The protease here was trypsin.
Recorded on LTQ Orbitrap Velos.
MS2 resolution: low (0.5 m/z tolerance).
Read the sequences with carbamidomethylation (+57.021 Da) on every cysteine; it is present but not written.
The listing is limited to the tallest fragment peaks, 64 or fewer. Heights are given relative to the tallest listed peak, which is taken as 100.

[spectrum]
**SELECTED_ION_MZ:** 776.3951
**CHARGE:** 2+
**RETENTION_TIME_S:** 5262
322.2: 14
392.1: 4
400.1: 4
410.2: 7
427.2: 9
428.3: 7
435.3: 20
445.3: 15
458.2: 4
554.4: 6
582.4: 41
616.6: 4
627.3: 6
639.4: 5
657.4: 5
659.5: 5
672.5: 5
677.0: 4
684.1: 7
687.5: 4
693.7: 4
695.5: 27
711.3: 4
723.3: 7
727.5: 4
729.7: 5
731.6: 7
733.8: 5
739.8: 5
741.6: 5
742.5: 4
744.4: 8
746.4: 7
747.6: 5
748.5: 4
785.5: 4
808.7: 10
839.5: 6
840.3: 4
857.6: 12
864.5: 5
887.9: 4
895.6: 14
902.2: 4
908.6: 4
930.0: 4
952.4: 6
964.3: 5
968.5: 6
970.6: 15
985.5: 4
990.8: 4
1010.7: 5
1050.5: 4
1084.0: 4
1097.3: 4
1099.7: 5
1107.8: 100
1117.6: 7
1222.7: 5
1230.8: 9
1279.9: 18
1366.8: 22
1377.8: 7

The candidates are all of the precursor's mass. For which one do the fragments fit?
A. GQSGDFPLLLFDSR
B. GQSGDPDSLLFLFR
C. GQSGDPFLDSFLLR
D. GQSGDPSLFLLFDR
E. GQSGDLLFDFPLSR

The answer is GQSGDPDSLLFLFR, option B.

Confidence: very strong
Interpreted peaks: {"y9": 1107.8, "y4": 582.4, "y5": 695.5, "y12": 1366.8, "y3": 435.3, "y11": 1279.9, "b10": 970.6, "b5": 445.3, "y7": 895.6, "y2": 322.2, "b9": 857.6, "y6": 808.7, "b5-H2O": 427.2, "b12": 1230.8, "b8": 744.4, "y12 2+": 684.1, "b11": 1117.6, "b13": 1377.8, "b10-H2O": 952.4, "b9-H2O": 839.5, "y10": 1222.7, "y8": 1010.7, "b7": 657.4, "b7-H2O": 639.4, "b11-H2O": 1099.7, "b8-NH3": 727.5}